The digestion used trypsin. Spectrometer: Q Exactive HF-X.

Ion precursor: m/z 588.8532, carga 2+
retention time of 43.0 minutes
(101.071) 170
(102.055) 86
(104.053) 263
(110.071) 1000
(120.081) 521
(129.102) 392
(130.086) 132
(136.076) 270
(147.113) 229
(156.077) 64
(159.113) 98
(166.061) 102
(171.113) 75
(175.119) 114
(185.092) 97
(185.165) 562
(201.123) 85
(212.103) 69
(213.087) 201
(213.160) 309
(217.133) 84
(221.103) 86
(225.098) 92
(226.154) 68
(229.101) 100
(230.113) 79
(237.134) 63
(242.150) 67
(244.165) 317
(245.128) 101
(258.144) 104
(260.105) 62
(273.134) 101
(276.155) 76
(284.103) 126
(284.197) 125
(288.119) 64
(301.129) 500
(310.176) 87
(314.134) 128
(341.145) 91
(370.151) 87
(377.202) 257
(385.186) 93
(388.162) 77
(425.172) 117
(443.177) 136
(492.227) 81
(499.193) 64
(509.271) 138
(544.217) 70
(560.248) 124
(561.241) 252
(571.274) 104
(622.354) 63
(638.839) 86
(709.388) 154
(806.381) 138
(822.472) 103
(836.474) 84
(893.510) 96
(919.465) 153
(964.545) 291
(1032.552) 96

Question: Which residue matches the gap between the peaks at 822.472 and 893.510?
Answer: Difference 71.038, in line with alanine (A) (residue mass 71.037).

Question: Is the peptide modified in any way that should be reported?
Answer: None.

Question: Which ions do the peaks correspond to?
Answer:
ion	m/z
y1	147.113
y2	310.176
y4	509.271
y5	622.354
y6	709.388
y7	822.472
y8	893.510
y9	964.545
b2	213.160
b3	284.197
y1-H2O	129.102
y1-NH3	130.086
a2	185.165
int. VAA	242.150
Q immonium	101.071
Y immonium	136.076

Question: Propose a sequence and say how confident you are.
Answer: {"IVAALSIAQYK": 0.99}

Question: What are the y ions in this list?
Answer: y1, y2, y4, y5, y6, y7, y8 and y9.

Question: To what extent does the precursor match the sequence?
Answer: The m/z calculates to 588.8530, so the error is +0.4 ppm.

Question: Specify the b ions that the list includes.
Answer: b2 and b3.